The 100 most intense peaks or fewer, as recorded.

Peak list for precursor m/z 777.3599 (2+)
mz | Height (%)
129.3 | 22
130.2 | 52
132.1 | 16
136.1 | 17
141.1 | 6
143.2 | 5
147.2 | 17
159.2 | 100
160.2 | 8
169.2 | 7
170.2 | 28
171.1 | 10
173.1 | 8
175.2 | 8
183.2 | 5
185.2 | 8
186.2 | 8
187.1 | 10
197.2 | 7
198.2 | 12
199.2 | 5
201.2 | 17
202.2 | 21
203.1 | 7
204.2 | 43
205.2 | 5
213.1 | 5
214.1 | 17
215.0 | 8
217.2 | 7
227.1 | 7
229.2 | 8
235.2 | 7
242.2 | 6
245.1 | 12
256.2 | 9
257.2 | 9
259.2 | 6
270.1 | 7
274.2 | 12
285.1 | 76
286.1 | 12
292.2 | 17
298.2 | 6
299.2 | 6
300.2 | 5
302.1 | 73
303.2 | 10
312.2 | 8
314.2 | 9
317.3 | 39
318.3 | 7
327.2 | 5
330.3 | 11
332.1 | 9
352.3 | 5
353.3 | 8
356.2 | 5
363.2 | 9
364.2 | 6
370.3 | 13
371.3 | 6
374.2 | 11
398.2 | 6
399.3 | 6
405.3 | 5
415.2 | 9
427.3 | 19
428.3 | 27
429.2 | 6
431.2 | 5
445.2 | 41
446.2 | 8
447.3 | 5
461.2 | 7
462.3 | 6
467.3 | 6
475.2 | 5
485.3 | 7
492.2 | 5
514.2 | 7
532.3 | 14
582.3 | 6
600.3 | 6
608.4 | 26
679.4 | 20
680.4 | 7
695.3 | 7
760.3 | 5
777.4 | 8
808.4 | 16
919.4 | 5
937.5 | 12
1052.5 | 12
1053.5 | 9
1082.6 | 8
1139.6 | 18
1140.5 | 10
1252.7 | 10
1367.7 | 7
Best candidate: WDLSDEEAYQLGK [0.99]
Calculated mass: 1552.7046 Da
Precursor mass error: +0.4 ppm
Matched intensity: 42%
Backbone bonds with an ion: 12 of 12
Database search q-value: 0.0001
Species: Apis mellifera
Order not shown by the fragments: none
Peak annotations: 129.3 y1-18; 130.2 y1-17; 136.1 Y immonium; 147.2 y1; 187.1 y2-17; 204.2 y2; 274.2 a2; 302.1 b2; 317.3 y3; 398.2 b3-17; 415.2 b3; 427.3 y4-18; 428.3 y4-17; 429.2 y4-17 M+1; 445.2 y4; 446.2 y4 M+1; 485.3 b4-17; 608.4 y5; 679.4 y6; 680.4 y6 M+1; 808.4 y7; 937.5 y8; 1052.5 y9; 1053.5 y9 M+1; 1139.6 y10; 1140.5 y10 M+1; 1252.7 y11; 1367.7 y12

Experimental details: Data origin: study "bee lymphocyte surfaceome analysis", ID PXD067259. The specimen is from Apis mellifera. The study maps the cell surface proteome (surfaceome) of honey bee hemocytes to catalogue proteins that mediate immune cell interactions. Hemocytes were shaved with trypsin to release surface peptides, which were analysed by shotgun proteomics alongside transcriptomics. Sample details: material: hemocytes; extract: cell-surface tryptic shaving peptides. Digest: trypsin. Spectra were recorded on Orbitrap Exploris 240 using HCD fragmentation. Fragment masses are of low resolution, good to about 0.5 m/z.